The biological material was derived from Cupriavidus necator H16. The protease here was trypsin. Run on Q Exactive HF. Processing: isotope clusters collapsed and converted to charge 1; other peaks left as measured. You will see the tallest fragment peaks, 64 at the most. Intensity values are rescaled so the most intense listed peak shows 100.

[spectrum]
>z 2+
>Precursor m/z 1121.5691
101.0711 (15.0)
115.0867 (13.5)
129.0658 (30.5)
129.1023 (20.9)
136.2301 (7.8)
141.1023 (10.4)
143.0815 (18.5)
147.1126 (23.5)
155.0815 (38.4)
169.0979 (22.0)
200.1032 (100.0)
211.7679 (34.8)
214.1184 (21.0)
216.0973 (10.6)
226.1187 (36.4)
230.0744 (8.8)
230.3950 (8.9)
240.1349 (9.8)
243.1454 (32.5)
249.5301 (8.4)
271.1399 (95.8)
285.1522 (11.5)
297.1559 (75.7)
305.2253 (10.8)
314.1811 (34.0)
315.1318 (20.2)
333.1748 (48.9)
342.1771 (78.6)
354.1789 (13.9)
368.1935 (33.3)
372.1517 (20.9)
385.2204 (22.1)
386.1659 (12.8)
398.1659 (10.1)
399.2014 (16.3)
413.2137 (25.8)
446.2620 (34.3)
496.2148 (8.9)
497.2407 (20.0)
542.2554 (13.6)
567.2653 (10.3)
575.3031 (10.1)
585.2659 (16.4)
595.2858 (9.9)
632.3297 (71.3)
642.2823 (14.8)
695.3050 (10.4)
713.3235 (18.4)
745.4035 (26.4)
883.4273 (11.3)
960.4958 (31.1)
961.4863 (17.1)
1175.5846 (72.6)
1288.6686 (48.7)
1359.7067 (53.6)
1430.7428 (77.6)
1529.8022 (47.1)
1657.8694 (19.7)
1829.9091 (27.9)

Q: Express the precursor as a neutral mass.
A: In daltons, 2241.124, from (m/z − 1.00728) × 2.

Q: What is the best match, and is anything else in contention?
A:
- GAAAAAGN(+0.98)GAVAALSQSQLGELGEK 98%

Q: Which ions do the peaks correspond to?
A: 101.07 a2 | 115.09 internal AA-CO | 129.07 b2 | 129.10 y1-H2O | 143.08 internal AA | 147.11 y1 | 200.10 b3 | 214.12 internal AAA | 216.10 internal SQ | 230.07 internal GN(+0.98)G | 243.15 a4 | 271.14 b4 | 314.18 a5 | 315.13 internal AAGN(+0.98) | 333.17 y3 | 342.18 b5 | 385.22 a6 | 413.21 b6 | 446.26 y4 | 575.30 y5 | 585.27 b8 | 632.33 y6 | 642.28 b9 | 695.31 b10-H2O | 713.32 b10 | 745.40 y7 | 883.43 b12 | 960.50 y9 | 1175.58 y11 | 1288.67 y12 | 1359.71 y13 | 1430.74 y14 | 1529.80 y15 | 1657.87 y17 | 1829.91 y19

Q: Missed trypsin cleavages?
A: Zero missed sites.

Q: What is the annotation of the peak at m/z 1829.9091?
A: m/z 1829.9091, ion y19, the last 19 residues (GNGAVAALSQSQLGELGEK), charge 1+.